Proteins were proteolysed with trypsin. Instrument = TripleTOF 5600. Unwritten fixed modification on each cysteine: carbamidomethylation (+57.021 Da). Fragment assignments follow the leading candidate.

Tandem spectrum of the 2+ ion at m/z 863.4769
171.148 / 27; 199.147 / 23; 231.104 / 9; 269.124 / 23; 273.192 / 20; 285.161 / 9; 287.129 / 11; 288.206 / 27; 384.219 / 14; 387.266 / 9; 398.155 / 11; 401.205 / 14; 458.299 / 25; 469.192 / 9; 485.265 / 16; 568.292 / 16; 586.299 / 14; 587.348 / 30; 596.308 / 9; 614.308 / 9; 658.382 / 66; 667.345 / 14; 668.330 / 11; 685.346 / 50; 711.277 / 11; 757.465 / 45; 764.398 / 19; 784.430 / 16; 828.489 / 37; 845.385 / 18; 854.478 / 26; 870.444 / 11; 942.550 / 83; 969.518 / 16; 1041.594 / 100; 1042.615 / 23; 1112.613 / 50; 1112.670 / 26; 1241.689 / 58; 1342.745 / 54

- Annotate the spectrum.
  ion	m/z
a2	171.148
b2	199.147
y2	288.206
b4	384.219
y3	387.266
y4	458.299
b5	485.265
y5	587.348
b6-H2O	596.308
b6	614.308
y6	658.382
b7-H2O	667.345
b7-NH3	668.330
b7	685.346
y7	757.465
y15^2+	764.398
b8	784.430
y8	828.489
parent-H2O^2+	854.478
y9	942.550
b10	969.518
y10	1041.594
y12	1241.689
y13	1342.745

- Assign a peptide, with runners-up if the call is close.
  VVGQTEAVNAVAEAVLR (prob. 99%)